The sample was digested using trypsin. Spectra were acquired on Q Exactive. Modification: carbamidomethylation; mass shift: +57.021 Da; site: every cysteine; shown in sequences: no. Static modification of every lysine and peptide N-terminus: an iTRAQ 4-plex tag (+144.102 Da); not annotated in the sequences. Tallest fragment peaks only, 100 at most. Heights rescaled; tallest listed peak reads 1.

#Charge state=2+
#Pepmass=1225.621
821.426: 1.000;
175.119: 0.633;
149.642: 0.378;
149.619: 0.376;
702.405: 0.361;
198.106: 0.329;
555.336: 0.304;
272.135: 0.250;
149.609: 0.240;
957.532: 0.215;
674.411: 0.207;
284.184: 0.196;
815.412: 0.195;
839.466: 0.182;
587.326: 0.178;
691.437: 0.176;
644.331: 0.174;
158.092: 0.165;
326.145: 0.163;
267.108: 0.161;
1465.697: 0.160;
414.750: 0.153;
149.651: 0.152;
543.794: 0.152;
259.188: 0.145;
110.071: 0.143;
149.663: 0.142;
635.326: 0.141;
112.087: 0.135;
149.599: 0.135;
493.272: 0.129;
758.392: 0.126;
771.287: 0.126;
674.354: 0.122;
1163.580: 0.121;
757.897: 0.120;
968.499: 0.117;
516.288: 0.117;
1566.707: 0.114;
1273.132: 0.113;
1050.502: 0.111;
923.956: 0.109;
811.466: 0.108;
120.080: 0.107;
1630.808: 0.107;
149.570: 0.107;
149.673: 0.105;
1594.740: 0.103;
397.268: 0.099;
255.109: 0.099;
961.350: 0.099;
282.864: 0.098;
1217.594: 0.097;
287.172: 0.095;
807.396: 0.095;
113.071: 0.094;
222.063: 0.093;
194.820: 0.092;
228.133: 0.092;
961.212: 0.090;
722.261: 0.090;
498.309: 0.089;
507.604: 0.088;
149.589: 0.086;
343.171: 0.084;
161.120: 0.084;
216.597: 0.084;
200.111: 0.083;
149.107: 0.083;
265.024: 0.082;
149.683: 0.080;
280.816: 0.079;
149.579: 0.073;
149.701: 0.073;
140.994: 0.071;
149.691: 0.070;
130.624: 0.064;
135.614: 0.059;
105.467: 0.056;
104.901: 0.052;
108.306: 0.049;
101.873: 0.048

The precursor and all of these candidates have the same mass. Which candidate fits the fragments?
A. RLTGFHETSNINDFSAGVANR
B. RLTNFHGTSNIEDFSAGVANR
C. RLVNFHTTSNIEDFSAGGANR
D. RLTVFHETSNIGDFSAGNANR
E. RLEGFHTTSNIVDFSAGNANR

A: RLTGFHETSNINDFSAGVANR. b and y ions that find a matching peak: 12 for A, 7 for B, 1 for C, 1 for D and 5 for E.

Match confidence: high, 99%
Assigned peaks: 175.12 y1 | 516.29 y5 | 587.33 y6 | 674.35 y7 | 821.43 y8 | 1050.50 y10 | 1163.58 y11 | 1465.70 y14 | 1594.74 y15 | 644.33 b10++ | 757.90 b12++ | 815.41 b13++ | 158.09 y1-NH3 | 272.14 y2-NH3 | 343.17 y3-NH3 | 397.27 b2-NH3 | 498.31 b3-NH3 | 555.34 b4-NH3 | 702.41 b5-NH3 | 839.47 b6-NH3 | 968.50 b7-NH3 | 635.33 b10-H2O++ | 923.96 b15-NH3++ | 228.13 internal NI | 267.11 internal HE | 110.07 immonium H | 112.09 immonium R-NH3 | 120.08 immonium F | 758.39 b12++ M+1